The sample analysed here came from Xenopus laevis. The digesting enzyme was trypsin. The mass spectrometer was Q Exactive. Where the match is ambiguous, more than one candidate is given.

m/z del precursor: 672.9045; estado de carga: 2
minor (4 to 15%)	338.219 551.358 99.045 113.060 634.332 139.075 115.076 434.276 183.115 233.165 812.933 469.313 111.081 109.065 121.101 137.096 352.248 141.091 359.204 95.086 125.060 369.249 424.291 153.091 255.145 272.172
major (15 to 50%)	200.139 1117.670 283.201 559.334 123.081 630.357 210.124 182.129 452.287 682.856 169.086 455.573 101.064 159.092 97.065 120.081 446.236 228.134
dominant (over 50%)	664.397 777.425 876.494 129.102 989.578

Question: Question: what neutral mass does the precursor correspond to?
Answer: That works out to 1343.794 Da: (m/z − 1.00728) × 2.

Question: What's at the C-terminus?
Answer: The residue is arginine (R).

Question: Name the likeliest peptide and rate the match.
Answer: QVKLVFALSSPR - 99%

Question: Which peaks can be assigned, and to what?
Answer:
272.17: y2
359.20: y3
446.24: y4
630.36: y6
777.43: y7
876.49: y8
989.58: y9
1117.67: y10
228.13: b2
469.31: b4
255.15: y2-17
210.12: b2-18
338.22: b3-18
452.29: b4-17
551.36: b5-17
200.14: a2
664.40: precursor-17^2
120.08: immonium F

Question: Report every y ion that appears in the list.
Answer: y2, y3, y4, y6, y7, y8, y9 and y10.

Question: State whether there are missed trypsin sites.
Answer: No cut occurred after K3, so the count is 1.

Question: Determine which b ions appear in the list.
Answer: b2 and b4.